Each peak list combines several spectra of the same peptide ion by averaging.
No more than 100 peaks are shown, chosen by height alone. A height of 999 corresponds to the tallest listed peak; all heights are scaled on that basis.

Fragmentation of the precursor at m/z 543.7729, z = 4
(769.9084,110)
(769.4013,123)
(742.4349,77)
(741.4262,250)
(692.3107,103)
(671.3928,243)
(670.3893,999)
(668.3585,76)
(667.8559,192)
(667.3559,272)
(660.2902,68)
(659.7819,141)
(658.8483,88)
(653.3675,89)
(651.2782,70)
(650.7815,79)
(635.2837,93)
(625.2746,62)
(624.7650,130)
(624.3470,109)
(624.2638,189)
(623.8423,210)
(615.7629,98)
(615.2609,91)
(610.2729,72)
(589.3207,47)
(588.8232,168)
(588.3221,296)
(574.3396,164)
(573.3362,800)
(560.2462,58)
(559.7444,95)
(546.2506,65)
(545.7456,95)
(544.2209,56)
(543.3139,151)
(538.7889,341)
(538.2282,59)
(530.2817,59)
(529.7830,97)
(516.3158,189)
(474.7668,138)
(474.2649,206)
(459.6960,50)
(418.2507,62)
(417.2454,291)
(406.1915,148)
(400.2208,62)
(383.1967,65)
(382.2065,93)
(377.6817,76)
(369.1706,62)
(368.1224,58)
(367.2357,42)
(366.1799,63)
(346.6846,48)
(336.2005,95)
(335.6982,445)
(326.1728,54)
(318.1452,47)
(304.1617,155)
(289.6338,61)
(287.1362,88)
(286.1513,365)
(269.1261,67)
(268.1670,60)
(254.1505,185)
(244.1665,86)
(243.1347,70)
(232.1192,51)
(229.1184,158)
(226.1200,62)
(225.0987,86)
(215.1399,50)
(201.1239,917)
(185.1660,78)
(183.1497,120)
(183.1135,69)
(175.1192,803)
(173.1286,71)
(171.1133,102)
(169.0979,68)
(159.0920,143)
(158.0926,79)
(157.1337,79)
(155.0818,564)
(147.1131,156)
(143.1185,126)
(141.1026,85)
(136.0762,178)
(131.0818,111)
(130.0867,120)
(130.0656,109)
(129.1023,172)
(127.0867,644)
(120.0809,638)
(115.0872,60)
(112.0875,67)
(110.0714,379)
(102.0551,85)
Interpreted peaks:
175.1192,y1
304.1617,y2
417.2454,y3
516.3158,y4
573.3362,y5
670.3893,y6
335.6982,y6(2+)
741.4262,y7
538.7889,y10(2+)
588.3221,y11(2+)
623.8423,y12(2+)
667.3559,y13(2+)
769.4013,y15(2+)
155.0818,b2
268.1670,b3
383.1967,b4
635.2837,b6
318.1452,b6(2+)
692.3107,b7
624.2638,b12(2+)
659.7819,b13(2+)
158.0926,y1-17
286.1513,y2-18
287.1362,y2-17
400.2208,y3-17
653.3675,y6-17
529.7830,y10-18(2+)
658.8483,y13-17(2+)
615.2609,b12-18(2+)
650.7815,b13-18(2+)
127.0867,a2
141.1026,int(AP-28)
143.1185,int(AV-28)
169.0979,int(AP)
171.1133,int(AV)
201.1239,int(LD-28)
215.1399,int(IE-28)
226.1200,int(APG)
229.1184,int(LD)
243.1347,int(IE)
254.1505,int(PGV)
326.1728,int(PLD)
366.1799,int(LDH)
367.2357,int(PGVI)
368.1224,int(DHD)
102.0551,Imm-E
110.0714,Imm-H
112.0875,Imm-R-17
120.0809,Imm-F
336.2005,y6(2+) 13C
418.2507,y3 13C
530.2817,y10-18(2+) 13C
574.3396,y5 13C
588.8232,y11(2+) 13C
589.3207,y11(2+) 13C2
615.7629,b12-18(2+) 13C
624.3470,y12(2+) 13C
624.7650,b12(2+) 13C
625.2746,b12(2+) 13C2
651.2782,b13-18(2+) 13C
660.2902,b13(2+) 13C
667.8559,y13(2+) 13C
668.3585,y13(2+) 13C2
671.3928,y6 13C
742.4349,y7 13C
769.9084,y15(2+) 13C
Best hit: GPLDHDGFSAVEAIAPGVIER plus a sodium ion in place of a proton (+21.982 Da), site not determined [near certain]
Protein: ATP synthase subunit alpha (atpA, P0ABB0)
Species: Escherichia coli

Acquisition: The sample under study is from Escherichia coli. MS/MS fragmentation: HCD.